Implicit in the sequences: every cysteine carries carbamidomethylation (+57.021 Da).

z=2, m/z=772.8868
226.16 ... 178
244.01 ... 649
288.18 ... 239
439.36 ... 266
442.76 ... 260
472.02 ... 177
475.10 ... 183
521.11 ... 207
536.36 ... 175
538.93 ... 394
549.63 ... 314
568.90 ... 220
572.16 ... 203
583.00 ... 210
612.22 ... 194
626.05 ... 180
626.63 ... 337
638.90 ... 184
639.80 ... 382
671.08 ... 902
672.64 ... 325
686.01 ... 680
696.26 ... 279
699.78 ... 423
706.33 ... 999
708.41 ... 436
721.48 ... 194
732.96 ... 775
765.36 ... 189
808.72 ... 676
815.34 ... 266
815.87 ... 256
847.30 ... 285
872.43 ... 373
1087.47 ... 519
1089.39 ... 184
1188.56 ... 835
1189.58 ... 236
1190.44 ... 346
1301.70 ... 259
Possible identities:
1. NELTGSAQQEQALR, 0.90
Molecular formula: C62H105N21O25
Share of listed intensity explained: 23%
Backbone bonds with an ion: 5 of 13
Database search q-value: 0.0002
From protein: Uncharacterized protein (Tery_2759, Q110Y2)
Residues: 316-329
Annotated peaks:
226.16 ... 178 b2-H2O
244.01 ... 649 b2
288.18 ... 239 y2
439.36 ... 266 none
442.76 ... 260 none
472.02 ... 177 none
475.10 ... 183 none
521.11 ... 207 none
536.36 ... 175 none
538.93 ... 394 none
549.63 ... 314 none
568.90 ... 220 none
572.16 ... 203 none
583.00 ... 210 none
612.22 ... 194 none
626.05 ... 180 none
626.63 ... 337 none
638.90 ... 184 none
639.80 ... 382 none
671.08 ... 902 none
672.64 ... 325 none
686.01 ... 680 none
696.26 ... 279 none
699.78 ... 423 none
706.33 ... 999 none
708.41 ... 436 none
721.48 ... 194 none
732.96 ... 775 none
765.36 ... 189 none
808.72 ... 676 none
815.34 ... 266 none
815.87 ... 256 none
847.30 ... 285 none
872.43 ... 373 y7
1087.47 ... 519 y10
1089.39 ... 184 none
1188.56 ... 835 y11
1189.58 ... 236 y11 13C
1190.44 ... 346 none
1301.70 ... 259 y12

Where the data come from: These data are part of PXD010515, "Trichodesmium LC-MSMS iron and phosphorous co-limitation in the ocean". The sample was prepared from Trichodesmium erythraeum IMS101. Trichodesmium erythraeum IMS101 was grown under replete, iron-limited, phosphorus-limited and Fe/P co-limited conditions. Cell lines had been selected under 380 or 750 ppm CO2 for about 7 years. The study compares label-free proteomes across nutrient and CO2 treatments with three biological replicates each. Recorded for this sample: strain: IMS101. Protein cleavage by trypsin. The instrument used was Orbitrap Fusion. Low-resolution MS/MS; allow 0.5 m/z on fragment masses.